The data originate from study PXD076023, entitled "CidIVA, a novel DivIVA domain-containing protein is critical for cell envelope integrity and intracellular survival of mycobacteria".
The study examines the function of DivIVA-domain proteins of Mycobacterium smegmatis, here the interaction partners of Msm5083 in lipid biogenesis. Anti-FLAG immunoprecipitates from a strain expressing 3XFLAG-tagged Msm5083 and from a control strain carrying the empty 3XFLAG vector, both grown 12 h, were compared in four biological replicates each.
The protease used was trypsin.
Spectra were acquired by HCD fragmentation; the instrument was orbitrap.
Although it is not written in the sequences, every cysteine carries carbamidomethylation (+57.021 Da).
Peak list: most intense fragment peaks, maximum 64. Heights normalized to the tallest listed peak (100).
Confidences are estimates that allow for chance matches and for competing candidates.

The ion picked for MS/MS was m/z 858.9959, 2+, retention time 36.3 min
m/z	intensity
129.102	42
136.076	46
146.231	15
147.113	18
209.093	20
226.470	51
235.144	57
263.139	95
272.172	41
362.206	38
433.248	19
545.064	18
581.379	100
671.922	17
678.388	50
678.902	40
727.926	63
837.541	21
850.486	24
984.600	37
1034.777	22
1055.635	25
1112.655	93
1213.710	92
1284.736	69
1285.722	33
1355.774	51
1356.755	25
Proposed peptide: YVVAATGAFQKPVIPR, 0.99
Modifications: none
Chemical formula: C81H129N21O20
Theoretical neutral mass: 1715.9723 Da
Precursor error: +2.9 ppm
Share of listed intensity explained: 75%
Order not shown by the fragments: Y1-V2, Q10-K11, P12-I14, P15-R16
Peaks accounted for:
m/z 136.076: imm(Y)
m/z 235.144: a(2)
m/z 263.139: b(2)
m/z 272.172: y(2)
m/z 362.206: b(3)
m/z 433.248: b(4)
m/z 581.379: y(5)
m/z 678.388: y(13)²⁺
m/z 727.926: y(14)²⁺
m/z 837.541: y(7)
m/z 850.486: prec-NH3²⁺
m/z 984.600: y(8)
m/z 1055.635: y(9)
m/z 1112.655: y(10)
m/z 1213.710: y(11)
m/z 1284.736: y(12)
m/z 1355.774: y(13)